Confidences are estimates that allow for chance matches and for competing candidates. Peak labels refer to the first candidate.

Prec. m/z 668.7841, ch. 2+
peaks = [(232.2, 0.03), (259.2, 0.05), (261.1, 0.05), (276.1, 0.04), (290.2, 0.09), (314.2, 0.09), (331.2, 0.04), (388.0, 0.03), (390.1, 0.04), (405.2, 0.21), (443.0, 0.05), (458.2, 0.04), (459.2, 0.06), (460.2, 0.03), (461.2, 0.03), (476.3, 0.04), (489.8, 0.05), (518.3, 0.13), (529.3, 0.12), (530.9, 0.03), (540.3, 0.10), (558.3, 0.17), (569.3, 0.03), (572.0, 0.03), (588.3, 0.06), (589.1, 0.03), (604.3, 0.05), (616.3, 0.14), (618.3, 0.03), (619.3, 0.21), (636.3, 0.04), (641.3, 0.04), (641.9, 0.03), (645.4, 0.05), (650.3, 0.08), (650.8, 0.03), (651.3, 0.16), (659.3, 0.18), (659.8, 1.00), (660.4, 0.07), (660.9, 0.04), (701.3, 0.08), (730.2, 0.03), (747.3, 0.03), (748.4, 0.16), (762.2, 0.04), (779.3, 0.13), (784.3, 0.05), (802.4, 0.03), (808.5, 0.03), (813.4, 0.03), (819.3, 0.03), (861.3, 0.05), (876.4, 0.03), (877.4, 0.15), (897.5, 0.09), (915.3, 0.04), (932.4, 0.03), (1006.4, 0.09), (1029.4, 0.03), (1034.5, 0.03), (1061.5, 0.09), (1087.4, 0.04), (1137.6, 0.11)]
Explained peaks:
290.2	y2
314.2	b3-NH3
331.2	b3
405.2	y3
460.2	b4
518.3	y4
569.3	y9++
619.3	y5
659.8	parent-H2O++
701.3	b6-NH3
748.4	y6
819.3	b7
877.4	y7
915.3	b8-NH3
932.4	b8
1006.4	y8
1029.4	b9-H2O
1137.6	y9
Call: QAMEEETIDDR [99%]
Chemical formula: C52H85N15O24S
Calculated mass: 1335.5613 Da
Precursor mass error: -5.7 ppm
Explained intensity: 49%
Bond coverage: 8 of 10
From protein: W2 domain-containing protein (AB1Y20_014881, A0AB34JYS4)
Position in protein: 255-265
Observed mass: 1335.554 Da

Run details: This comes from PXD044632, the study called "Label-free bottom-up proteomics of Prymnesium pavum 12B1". Sample origin: Prymnesium parvum. Sample details: strain: 12B1; material: lyophilized cell pellet; extract: tryptic peptides (urea/SDS lysate). Peptides were produced with trypsin as the protease. Note that the data were acquired on Orbitrap Fusion with CID fragmentation. Fragments were measured at unit resolution, so match them within 0.5 m/z.